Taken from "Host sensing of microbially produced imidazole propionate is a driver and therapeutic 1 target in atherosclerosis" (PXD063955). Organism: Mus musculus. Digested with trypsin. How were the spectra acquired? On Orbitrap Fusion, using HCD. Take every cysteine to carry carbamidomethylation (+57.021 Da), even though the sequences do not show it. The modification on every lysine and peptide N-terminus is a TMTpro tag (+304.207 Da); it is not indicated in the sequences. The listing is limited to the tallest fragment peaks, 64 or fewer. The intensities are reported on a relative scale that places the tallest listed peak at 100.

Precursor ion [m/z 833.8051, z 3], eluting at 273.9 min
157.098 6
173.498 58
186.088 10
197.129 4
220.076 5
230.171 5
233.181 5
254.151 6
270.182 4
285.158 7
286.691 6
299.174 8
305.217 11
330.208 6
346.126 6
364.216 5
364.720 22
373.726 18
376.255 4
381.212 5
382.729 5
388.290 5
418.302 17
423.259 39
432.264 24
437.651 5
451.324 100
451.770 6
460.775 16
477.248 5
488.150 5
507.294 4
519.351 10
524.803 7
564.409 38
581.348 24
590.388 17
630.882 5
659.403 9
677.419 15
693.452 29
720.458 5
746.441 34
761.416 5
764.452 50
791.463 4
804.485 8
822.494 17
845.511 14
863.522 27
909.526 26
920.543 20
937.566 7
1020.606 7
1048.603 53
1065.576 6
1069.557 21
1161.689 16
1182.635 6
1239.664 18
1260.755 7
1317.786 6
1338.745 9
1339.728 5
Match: LTASSVGQIVGLCSEEIK - confident, 99%
PTMs: only the fixed ones | Chemical formula: C96[13C]14H189N23[15N]4O35S | Theoretical neutral mass: 2498.3911 Da | Error: +0.9 ppm | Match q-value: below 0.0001 | From protein: Coiled-coil domain-containing protein 93 (Ccdc93, Q7TQK5) | Location: 270-287
Fragment matches: int(VG) 157.098, int(GQ) 186.088, int(IVG) 270.182, int(VGQ) 285.158, int(GQI) 299.174, tag ion 305.217, int(SEE) 346.126, b1 418.302, y1 451.324, b2 519.351, y2 564.409, b3 590.388, b4-H2O 659.403, b4 677.419, y3 693.452, b5-H2O 746.441, b5 764.452, y4-H2O 804.485, y4 822.494, b6-H2O 845.511, b6 863.522, y5 909.526, b7 920.543, a8 1020.606, b8 1048.603, y6 1069.557, b9 1161.689, y7 1182.635, y8 1239.664, b10 1260.755, b11 1317.786, y9 1338.745